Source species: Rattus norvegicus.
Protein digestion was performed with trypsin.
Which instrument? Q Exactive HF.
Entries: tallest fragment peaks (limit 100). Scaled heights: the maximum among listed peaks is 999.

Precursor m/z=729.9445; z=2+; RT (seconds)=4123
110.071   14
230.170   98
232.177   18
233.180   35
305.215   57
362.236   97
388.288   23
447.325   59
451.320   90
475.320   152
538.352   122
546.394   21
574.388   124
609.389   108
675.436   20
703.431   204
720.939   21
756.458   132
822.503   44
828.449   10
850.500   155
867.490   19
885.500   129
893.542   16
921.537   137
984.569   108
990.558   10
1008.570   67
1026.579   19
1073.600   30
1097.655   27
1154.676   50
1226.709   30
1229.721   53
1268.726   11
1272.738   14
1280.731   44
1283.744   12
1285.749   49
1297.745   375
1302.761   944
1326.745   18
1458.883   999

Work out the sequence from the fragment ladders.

Precursor at m/z 729.9445 and 2+, hence neutral mass 1457.874 Da.

Beginning at water plus a proton (19.018), read the y ions from the C-terminus:
y1 451.320: +432.302 = K(+304.21)
y2 538.352: +87.032 = S
y3 609.389: +71.037 = A
y4 756.458: +147.069 = F
y5 885.500: +129.042 = E
y6 984.569: +99.069 = V
y7 1097.655: +113.086 = L/I
Last y -> MH+ (whole peptide): 361.23 = G with the terminal +304.21

b fragments, read from the N-terminus, starting with one proton (1.007):
b1 362.236: +361.229 = G with the terminal +304.21
b2 475.320: +113.084 = L/I
b3 574.388: +99.068 = V
b4 703.431: +129.043 = E
b5 850.500: +147.069 = F
b6 921.537: +71.037 = A
b7 1008.570: +87.033 = S
Whole peptide (MH+, less water) minus the last b ion: 432.30 = K(+304.21)

(+304.21)-GIVEFASK(+304.21), calculated mass 1457.874 Da, is the peptide that was matched. Telling L from I takes more than these masses.

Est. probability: 0.99
Assigned peaks:
m/z 451.320: y1
m/z 538.352: y2
m/z 609.389: y3
m/z 756.458: y4
m/z 885.500: y5
m/z 984.569: y6
m/z 1097.655: y7
m/z 362.236: b1
m/z 475.320: b2
m/z 574.388: b3
m/z 703.431: b4
m/z 850.500: b5
m/z 921.537: b6
m/z 1008.570: b7
m/z 867.490: y5-H2O
m/z 990.558: b7-H2O
m/z 447.325: a2
m/z 546.394: a3
m/z 675.436: a4
m/z 822.503: a5
m/z 893.542: a6
m/z 720.939: precursor-H2O^2
m/z 1458.883: precursor
m/z 305.215: tag ion